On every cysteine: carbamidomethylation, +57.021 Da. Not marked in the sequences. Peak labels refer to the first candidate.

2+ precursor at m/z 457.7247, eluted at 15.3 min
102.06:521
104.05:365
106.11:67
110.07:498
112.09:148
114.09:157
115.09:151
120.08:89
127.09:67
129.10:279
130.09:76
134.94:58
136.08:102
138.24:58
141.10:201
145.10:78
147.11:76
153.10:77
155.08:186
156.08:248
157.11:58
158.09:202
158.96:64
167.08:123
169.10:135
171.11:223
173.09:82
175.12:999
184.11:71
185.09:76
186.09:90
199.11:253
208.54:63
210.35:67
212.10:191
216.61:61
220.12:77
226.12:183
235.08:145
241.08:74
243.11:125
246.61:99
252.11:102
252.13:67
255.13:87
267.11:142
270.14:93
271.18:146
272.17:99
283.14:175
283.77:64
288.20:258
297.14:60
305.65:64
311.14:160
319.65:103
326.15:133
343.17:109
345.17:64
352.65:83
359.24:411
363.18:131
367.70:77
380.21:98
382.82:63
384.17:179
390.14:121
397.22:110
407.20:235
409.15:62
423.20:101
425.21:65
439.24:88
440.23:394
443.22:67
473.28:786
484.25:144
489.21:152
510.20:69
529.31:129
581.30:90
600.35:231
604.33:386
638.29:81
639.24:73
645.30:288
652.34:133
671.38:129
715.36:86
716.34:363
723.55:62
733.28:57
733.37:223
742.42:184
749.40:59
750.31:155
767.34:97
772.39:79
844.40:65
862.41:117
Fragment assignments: y1 +H (156.08) | y2 +S (243.11) | y3 +M[Oxidation] (390.14) | y4 +V (489.21) | y6 +GV (645.30) | y7 +A (716.34) | y8^2 +P (407.20) | b2 +TP (199.11) | b3 +A (270.14) | y3-64 (326.15) | y4-64 (425.21) | y6-64 (581.30) | y7-64 (652.34) | y8-64 (749.40) | b3-18 (252.13) | a2 (171.11) | Imm-M (104.05) | Imm-H (110.07)
Peptide candidates:
1. TPAGVVM[Oxidation]SH 0.99
Elemental formula: C38H63N11O13S; Theoretical neutral mass: 913.4328 Da; Intensity explained: 23%; Cleavages seen: 7 of 8; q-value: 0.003; Protein match: Long-chain-fatty-acid--AMP ligase FadD28 (fadD28, P9WQ59); Residues: 177-185; Protein's organism: Mycobacterium tuberculosis; Observed mass: 913.435 Da; Peptide ends: one end was not made by the enzyme; Order not fixed by the main ion series: G4-V5

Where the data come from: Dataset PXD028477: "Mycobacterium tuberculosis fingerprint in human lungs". Organisms in this study: Homo sapiens and Mycobacterium tuberculosis H37Rv. Conditions of this sample: material: exhaled breath condensate; extract: total protein, trypsin digest. The proteins underwent trypsin digestion. Instrument used: Q Exactive HF-X.